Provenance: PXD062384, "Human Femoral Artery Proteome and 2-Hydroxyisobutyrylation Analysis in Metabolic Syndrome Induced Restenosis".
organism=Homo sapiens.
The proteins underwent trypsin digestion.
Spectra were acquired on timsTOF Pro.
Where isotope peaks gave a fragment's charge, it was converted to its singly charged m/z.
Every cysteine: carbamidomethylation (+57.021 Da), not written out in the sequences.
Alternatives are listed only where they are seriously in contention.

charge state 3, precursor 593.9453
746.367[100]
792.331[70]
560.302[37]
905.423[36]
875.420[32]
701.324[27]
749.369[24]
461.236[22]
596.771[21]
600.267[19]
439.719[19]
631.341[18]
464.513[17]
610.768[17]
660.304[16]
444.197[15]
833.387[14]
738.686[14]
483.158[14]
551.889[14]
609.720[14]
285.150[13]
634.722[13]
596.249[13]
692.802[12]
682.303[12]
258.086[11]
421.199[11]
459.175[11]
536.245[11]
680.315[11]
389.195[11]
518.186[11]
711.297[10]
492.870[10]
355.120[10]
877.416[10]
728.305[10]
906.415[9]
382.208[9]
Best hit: YKEPCGGLEDAVNEAK
Match probability: 90%
Molecular formula: C75H118N20O28S
Calculated mass: 1778.8145 Da
Precursor error: -0.2 ppm
Backbone bonds with an ion: 7 of 15
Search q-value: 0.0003
Protein match: Collagen alpha-1(VI) chain (COL6A1, P12109)
Residues: 165-180
Taxon: Homo sapiens
Neutral mass: 1778.814 Da
Peak assignments: 746.367 -> y7+, 792.331 -> b7+, 560.302 -> y5+, 905.423 -> b8+, 875.420 -> y8+, 461.236 -> y4+, 631.341 -> y6+, 610.768 -> b11++, 660.304 -> b12++, 680.315 -> y13++